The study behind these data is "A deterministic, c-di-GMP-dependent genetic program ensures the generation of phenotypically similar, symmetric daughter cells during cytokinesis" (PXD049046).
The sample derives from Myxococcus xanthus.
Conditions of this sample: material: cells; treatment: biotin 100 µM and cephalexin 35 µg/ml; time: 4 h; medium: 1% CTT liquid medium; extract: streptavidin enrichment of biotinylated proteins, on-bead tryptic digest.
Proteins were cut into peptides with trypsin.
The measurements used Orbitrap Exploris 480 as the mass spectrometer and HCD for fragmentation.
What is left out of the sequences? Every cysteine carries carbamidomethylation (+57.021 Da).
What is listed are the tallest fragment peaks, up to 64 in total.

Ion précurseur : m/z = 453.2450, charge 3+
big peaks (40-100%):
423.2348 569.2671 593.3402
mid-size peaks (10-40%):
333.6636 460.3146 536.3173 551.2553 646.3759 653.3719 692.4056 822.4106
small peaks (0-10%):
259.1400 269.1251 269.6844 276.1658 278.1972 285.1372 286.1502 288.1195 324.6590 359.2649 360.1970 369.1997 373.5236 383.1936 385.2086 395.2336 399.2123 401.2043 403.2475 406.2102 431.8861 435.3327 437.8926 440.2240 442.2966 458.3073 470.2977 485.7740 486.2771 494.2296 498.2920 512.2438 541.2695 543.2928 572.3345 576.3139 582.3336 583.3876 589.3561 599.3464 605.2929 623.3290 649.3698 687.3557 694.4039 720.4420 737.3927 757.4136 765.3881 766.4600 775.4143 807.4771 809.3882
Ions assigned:
593.3402: y(5)
569.2671: b(5)
423.2348: y(3)
333.6636: b(6)(2+)
692.4056: y(6)
822.4106: b(8)
551.2553: b(5)-H2O
536.3173: y(4)
276.1658: y(2)
512.2438: b(4)
737.3927: a(7)
383.1936: b(7)(2+)
765.3881: b(7)
259.1400: y(2)-NH3
494.2296: b(4)-H2O
286.1502: b(2)
269.1251: b(2)-NH3
324.6590: b(6)-H2O(2+)
541.2695: a(5)
440.2240: int(RPEG)
285.1372: b(5)(2+)
406.2102: y(3)-NH3
576.3139: y(5)-NH3
395.2336: y(7)(2+)
Proposed peptide: ERPEGPVGLFTR
Chance of being right: 99%
Other candidates: none
Calculated mass: 1356.7150 Da | Precursor error: -1.3 ppm | Intensity explained: 67% | Bond coverage: 8 of 11 | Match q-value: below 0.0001 | Protein: Inositol-1-monophosphatase (HNV28_34535, A0A7Y4IQC2) | Position in protein: 165-176
Likely interfering peptide: LKVELEGETIVK/3 at m/z 453.27, with y(3) 359.2649, y(4) 460.3146, b(4) 470.2977, y(5) 589.3561, y(6) 646.3759, y(7) 775.4143